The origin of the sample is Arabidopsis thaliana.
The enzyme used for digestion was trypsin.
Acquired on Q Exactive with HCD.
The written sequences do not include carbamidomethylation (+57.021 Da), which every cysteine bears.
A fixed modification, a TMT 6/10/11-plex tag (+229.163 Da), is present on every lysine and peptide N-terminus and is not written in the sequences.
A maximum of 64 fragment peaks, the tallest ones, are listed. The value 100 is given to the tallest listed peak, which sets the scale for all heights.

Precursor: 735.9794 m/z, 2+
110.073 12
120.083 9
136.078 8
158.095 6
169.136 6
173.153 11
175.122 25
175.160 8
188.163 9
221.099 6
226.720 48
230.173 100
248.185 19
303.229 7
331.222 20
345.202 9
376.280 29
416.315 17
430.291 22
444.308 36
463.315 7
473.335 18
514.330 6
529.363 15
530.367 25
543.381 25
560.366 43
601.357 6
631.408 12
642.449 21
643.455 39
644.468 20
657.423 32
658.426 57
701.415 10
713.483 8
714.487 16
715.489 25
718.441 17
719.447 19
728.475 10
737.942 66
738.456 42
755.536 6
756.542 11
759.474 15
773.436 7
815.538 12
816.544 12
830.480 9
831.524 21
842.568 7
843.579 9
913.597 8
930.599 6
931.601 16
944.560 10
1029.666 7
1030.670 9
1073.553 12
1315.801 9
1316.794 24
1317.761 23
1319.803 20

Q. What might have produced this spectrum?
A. TVVLATPPSK - almost certain

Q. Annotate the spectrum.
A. y_1 = 376.28; y_2 = 463.32; y_3 = 560.37; y_4 = 657.42; b_1 = 331.22; b_2 = 430.29; b_3 = 529.36; b_4 = 642.45; b_5 = 713.48; a_1 = 303.23; cleaved tag = 230.17

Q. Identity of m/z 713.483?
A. The peak at m/z 713.483 is the ion b_5, which here means the first 5 residues (TVVLA), charge 1+.

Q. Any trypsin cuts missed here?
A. No, none.

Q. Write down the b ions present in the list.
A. b1, b2, b3, b4 and b5.